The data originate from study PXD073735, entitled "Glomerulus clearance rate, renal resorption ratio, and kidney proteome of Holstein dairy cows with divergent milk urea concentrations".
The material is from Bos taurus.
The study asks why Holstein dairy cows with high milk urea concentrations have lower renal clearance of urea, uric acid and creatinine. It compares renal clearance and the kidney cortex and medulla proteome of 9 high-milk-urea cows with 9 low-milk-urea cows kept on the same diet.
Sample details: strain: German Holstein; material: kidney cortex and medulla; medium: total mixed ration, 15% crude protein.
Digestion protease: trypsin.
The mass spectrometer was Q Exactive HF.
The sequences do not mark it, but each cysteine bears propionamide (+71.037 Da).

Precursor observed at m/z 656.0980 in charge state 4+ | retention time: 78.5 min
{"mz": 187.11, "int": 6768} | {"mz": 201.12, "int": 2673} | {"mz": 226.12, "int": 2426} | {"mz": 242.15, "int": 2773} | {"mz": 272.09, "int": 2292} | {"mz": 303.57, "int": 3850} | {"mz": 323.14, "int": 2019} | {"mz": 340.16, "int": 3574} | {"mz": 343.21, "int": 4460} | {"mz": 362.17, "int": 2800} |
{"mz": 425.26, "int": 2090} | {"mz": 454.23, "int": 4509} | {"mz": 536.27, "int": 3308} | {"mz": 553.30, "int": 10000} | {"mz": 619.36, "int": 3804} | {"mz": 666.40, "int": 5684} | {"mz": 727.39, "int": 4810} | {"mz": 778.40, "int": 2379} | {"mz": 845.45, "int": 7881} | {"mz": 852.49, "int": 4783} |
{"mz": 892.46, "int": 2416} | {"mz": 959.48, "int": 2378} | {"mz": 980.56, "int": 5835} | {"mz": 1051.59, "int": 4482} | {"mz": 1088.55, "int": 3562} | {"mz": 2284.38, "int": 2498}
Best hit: NPELVPQNYISDSLAQSVIQHLR (90%)
Modifications: none
Calculated monoisotopic mass: 2620.3609 Da
Error: +0.8 ppm
Share of listed intensity explained: 68%
Bonds covered: 10 of 22
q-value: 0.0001
Protein's organism: Bos taurus
Residues whose order the peaks leave open: N1-L4, P6-Q7, Y9-I10, S11-L14, S17-V18, I19-Q20, H21-R23
Peak labels: 425.26 y3; 666.40 y5; 852.49 y7; 980.56 y8; 1051.59 y9; 727.39 y13^2+; 454.23 b4; 553.30 b5; 778.40 b7; 892.46 b8; 323.14 b3-H2O; 536.27 b5-NH3; 187.11 internal-SV; 201.12 internal-IS; 226.12 internal-PQ; 242.15 internal-IQ; 340.16 internal-PQN